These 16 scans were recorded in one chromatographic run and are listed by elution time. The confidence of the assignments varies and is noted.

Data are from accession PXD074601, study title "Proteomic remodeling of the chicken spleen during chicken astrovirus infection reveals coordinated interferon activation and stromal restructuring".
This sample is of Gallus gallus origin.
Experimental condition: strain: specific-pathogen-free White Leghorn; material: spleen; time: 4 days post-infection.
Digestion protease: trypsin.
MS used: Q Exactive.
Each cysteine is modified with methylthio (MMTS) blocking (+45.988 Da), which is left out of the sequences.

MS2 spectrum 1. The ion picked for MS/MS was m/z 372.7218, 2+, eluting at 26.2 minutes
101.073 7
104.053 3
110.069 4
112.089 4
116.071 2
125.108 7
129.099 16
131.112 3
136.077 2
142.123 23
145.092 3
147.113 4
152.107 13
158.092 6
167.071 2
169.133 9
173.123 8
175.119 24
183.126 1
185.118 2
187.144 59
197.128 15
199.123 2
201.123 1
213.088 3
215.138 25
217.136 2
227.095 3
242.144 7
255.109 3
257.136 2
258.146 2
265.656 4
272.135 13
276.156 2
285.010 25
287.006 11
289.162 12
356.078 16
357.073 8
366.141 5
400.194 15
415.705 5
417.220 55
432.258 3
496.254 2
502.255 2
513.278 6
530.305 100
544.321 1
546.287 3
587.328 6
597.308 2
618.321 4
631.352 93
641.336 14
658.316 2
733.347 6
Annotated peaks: -
Likeliest peptide: no peptide assigned
Observed mass: 743.429 Da

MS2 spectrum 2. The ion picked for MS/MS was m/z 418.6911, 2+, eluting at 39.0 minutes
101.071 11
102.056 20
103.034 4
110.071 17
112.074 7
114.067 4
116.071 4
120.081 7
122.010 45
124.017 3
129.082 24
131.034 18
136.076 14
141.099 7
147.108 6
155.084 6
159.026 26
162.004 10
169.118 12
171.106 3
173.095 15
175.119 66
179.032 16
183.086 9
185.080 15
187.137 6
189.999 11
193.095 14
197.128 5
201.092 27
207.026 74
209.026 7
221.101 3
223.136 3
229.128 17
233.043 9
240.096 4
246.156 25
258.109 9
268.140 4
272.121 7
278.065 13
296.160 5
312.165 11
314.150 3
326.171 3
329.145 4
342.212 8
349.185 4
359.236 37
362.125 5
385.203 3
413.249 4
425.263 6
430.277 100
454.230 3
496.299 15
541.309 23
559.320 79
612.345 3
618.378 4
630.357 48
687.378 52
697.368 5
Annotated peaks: 102.06 -> immonium E, 175.12 -> y1, 179.03 -> a2, 207.03 -> b2, 278.07 -> b3, 413.25 -> y4-NH3, 430.28 -> y4, 541.31 -> y5-H2O, 559.32 -> y5, 612.35 -> y6-H2O, 630.36 -> y6
Likeliest peptide: GCAEVVGR
Conf.: 0.60
Next best: other (prob. 0.40)
Observed mass: 835.368 Da

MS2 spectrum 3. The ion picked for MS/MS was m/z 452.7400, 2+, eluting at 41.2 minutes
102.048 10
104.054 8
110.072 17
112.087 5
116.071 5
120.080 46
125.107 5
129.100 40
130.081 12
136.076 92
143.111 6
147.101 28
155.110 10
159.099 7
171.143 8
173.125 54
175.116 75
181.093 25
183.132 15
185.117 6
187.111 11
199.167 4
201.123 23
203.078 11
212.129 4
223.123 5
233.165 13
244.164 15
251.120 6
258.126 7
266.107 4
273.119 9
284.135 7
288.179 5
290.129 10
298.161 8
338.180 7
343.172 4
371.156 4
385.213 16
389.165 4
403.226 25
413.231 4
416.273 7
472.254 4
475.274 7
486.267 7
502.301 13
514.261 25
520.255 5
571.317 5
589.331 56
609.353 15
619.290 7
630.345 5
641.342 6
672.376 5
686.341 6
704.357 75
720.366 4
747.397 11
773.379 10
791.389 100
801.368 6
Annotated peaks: 112.09 -> immonium R-NH3, 175.12 -> y1, 201.12 -> b2, 273.12 -> y2-NH3, 389.17 -> SDSV internal, 403.23 -> y3, 502.30 -> y4, 571.32 -> y5-H2O, 589.33 -> y5, 686.34 -> y6-H2O, 704.36 -> y6, 773.38 -> y7-H2O, 791.39 -> y7
Likeliest peptide: LSDSVIDR
Conf.: 0.98
Next best: none found
Chemical formula: C37H65N11O15
Precursor mass error: -0.8 ppm
Protein's organism: Gallus gallus
Observed mass: 903.465 Da

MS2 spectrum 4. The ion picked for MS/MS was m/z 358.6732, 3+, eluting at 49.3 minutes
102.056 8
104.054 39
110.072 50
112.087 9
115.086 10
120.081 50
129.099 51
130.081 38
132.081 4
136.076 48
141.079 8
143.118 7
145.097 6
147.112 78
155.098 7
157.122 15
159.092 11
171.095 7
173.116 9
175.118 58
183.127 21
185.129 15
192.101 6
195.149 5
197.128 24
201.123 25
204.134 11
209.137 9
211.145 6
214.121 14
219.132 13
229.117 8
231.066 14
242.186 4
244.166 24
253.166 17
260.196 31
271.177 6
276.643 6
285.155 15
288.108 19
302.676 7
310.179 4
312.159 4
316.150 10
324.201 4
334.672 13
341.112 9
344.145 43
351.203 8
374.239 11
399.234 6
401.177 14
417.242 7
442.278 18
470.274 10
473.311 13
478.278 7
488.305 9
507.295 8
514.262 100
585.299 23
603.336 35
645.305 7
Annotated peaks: -
Likeliest peptide: unknown
Observed mass: 1072.998 Da

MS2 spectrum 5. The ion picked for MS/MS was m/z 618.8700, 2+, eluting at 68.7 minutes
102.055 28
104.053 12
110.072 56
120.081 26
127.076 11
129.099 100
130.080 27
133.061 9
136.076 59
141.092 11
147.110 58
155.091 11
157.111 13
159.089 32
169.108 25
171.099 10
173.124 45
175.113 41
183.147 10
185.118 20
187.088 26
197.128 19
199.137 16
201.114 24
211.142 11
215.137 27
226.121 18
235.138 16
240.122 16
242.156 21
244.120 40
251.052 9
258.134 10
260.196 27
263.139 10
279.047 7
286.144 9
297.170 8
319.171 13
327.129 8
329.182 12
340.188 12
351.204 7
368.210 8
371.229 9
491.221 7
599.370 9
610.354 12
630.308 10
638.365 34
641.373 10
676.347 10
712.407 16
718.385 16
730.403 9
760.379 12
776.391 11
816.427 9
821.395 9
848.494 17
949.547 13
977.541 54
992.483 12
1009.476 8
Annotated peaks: 102.06 -> a1, 260.20 -> y2, 263.14 -> b5²⁺, 368.21 -> b7²⁺, 371.23 -> y3-H2O, 599.37 -> y5, 610.35 -> precursor-NH3²⁺, 638.37 -> b6, 718.39 -> b7-NH3, 848.49 -> b8, 949.55 -> a9, 977.54 -> b9
Likeliest peptide: ERPAAIPIEIK
Conf.: 0.55
Next best: other (prob. 0.45)
Observed mass: 1235.725 Da

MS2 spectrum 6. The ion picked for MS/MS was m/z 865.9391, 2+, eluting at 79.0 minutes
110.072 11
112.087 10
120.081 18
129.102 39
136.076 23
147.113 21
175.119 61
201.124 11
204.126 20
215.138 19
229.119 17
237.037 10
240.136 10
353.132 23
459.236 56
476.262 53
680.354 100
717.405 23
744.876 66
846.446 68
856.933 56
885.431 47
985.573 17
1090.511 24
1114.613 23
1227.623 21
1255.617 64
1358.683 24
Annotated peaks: 112.09 -> immonium R-NH3, 120.08 -> immonium F, 175.12 -> y1, 215.14 -> a2, 459.24 -> y4-NH3, 476.26 -> y4, 680.35 -> y11²⁺, 717.41 -> y6, 744.88 -> y12²⁺, 846.45 -> y7, 856.93 -> precursor-H2O²⁺, 885.43 -> b7, 1090.51 -> y9, 1227.62 -> a10, 1255.62 -> b10
Likeliest peptide: LEELREDELQPGFR
Conf.: 0.99
Next best: none found
Chemical formula: C75H119N21O26
Precursor mass error: +0.1 ppm
Observed mass: 1729.864 Da

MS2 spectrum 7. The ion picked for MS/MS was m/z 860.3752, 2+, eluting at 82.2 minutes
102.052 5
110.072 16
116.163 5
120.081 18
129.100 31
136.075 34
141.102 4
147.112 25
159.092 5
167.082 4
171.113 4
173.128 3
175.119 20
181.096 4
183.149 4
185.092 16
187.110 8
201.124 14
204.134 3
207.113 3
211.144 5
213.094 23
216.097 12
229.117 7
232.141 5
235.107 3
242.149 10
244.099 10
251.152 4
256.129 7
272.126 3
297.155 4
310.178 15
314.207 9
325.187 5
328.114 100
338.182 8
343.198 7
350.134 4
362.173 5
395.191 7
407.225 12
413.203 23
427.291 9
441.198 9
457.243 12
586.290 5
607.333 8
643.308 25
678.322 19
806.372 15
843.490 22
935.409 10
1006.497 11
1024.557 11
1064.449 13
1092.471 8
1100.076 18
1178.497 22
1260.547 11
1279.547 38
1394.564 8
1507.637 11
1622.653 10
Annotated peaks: -
Likeliest peptide: no confident match
Observed mass: 1718.736 Da

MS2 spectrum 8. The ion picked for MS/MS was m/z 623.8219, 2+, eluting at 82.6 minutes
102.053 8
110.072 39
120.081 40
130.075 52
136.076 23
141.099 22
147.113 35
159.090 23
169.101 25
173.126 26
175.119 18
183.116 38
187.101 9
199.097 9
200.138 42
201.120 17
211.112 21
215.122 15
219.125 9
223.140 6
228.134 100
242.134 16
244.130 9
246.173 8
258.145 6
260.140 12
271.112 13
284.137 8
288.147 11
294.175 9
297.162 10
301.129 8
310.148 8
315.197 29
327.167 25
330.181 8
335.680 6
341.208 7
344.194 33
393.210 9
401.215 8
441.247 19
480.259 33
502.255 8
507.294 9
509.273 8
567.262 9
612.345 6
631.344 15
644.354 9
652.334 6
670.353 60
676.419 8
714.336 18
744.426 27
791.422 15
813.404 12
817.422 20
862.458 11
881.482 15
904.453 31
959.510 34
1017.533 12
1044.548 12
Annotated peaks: 110.07 -> immonium H, 120.08 -> immonium F, 147.11 -> y1, 159.09 -> immonium W, 260.14 -> a2, 480.26 -> y8²⁺, 507.29 -> y4, 644.35 -> y5, 714.34 -> PAFHNF internal, 791.42 -> y6, 862.46 -> y7, 959.51 -> y8
Likeliest peptide: WTPAFHNFVK
Conf.: 0.90
Next best: none found
Chemical formula: C62H83N15O13
Precursor mass error: -0.2 ppm
Protein's organism: Gallus gallus
Observed mass: 1245.629 Da
Looks chimeric with: SIYHLEDIVR (2+, m/z 622.83): 175.12 -> y1, 631.34 -> y5, 744.43 -> y6, 881.48 -> y7, 1044.55 -> y8

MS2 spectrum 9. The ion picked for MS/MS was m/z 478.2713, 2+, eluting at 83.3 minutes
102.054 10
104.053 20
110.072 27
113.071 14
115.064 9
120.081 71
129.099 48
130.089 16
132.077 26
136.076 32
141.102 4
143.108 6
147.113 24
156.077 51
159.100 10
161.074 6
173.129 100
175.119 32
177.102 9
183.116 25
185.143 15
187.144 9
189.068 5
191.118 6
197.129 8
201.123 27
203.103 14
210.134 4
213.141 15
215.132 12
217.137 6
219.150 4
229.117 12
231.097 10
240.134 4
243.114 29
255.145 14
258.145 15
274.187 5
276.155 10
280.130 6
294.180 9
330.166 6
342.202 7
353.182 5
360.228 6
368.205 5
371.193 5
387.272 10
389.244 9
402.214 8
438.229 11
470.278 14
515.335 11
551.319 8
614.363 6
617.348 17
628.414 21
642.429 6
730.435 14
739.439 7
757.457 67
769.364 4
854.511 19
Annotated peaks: -
Likeliest peptide: no confident match
Observed mass: 954.528 Da

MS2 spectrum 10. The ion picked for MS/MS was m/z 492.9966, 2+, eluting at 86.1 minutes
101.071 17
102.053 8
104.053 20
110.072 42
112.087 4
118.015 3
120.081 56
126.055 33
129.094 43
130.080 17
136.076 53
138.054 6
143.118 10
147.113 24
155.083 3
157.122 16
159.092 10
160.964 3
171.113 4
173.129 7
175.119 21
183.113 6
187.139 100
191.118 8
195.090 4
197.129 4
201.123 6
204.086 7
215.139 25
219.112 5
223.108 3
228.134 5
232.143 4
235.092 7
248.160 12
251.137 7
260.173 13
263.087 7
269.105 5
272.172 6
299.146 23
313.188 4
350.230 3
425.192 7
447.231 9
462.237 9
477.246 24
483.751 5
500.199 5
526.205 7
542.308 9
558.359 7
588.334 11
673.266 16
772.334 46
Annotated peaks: -
Likeliest peptide: unidentified
Observed mass: 983.979 Da

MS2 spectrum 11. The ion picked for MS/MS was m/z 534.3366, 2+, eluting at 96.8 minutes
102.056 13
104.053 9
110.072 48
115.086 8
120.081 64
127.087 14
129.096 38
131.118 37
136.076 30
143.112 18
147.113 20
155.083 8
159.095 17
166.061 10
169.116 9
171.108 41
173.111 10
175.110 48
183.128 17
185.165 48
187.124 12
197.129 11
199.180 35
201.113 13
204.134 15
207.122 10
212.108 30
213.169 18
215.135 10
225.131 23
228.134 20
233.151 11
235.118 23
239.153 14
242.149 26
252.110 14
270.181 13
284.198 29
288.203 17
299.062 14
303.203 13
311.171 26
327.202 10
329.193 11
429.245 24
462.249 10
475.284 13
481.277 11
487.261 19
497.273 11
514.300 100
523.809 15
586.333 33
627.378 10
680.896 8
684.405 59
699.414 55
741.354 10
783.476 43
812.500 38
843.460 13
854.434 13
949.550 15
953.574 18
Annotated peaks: -
Likeliest peptide: unknown
Observed mass: 1066.659 Da
A peptide near this m/z would explain some peaks: IGIVGLPNVGK (2+, m/z 533.84): 147.11 -> y1, 204.13 -> y2, 284.20 -> b3, 303.20 -> y3, 514.30 -> y5, 627.38 -> y6, 684.41 -> y7, 783.48 -> y8, 953.57 -> y10

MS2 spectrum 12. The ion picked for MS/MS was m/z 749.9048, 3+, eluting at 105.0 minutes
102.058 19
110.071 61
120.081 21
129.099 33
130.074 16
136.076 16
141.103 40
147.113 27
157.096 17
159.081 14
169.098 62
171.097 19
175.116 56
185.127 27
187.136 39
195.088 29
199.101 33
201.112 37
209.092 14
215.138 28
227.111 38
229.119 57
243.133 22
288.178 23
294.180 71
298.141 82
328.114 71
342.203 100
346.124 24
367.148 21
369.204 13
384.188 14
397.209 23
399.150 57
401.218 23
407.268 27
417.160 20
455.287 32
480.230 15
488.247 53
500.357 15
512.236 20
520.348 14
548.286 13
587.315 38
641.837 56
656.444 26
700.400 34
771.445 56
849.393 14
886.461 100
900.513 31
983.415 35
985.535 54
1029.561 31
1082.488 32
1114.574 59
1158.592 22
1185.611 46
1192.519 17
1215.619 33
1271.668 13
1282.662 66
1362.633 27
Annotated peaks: -
Likeliest peptide: unknown
Observed mass: 2246.693 Da

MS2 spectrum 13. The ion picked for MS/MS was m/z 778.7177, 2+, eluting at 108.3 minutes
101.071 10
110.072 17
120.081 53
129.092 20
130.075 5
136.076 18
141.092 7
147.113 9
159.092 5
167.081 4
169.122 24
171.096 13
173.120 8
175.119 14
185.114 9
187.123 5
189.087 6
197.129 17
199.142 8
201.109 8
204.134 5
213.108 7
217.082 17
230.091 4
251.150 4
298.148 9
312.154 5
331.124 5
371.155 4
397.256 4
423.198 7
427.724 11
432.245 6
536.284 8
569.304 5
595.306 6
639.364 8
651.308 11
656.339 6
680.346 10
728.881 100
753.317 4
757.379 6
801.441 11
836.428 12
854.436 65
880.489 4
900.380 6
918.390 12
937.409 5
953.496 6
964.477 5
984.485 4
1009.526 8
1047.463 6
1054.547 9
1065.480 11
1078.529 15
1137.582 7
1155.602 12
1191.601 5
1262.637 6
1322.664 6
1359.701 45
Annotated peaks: -
Likeliest peptide: unidentified
Observed mass: 1555.421 Da

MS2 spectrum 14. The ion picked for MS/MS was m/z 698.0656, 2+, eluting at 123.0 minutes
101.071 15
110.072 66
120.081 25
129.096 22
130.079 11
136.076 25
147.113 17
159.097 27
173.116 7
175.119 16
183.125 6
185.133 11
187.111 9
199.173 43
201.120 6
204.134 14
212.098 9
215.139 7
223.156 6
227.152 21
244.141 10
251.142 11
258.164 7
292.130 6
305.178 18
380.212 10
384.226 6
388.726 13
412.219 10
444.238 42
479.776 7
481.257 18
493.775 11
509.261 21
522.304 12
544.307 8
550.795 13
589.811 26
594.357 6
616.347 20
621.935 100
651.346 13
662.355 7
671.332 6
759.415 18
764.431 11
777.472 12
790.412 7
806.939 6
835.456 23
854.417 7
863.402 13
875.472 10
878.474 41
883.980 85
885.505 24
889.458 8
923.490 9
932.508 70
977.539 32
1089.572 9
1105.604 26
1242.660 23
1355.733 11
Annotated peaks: -
Likeliest peptide: unknown
Observed mass: 1394.117 Da
A peptide near this m/z would explain some peaks: IIPPGSGIIHQVNLEYLAR (3+, m/z 697.40): 175.12 -> y1, 522.30 -> y4, 651.35 -> y5, 764.43 -> y6, 878.47 -> y7, 977.54 -> y8, 1105.60 -> y9, 1242.66 -> y10

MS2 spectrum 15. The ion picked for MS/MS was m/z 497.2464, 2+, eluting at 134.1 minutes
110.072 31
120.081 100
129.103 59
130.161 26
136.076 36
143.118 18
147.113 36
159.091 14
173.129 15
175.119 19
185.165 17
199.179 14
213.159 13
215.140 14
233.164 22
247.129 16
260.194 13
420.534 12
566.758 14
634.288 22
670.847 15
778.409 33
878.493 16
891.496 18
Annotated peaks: -
Likeliest peptide: no peptide assigned
Observed mass: 992.478 Da

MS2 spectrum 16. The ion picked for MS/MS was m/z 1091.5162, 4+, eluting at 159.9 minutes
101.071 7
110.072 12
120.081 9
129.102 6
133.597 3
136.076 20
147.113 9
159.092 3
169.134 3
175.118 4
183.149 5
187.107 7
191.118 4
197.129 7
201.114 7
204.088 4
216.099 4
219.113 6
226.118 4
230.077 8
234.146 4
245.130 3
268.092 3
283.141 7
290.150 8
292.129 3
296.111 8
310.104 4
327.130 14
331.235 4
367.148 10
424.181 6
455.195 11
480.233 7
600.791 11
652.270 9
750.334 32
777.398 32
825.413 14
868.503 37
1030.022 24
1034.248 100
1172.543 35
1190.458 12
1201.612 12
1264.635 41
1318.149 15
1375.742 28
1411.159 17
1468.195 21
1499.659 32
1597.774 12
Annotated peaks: -
Likeliest peptide: no reliable match
Observed mass: 4362.036 Da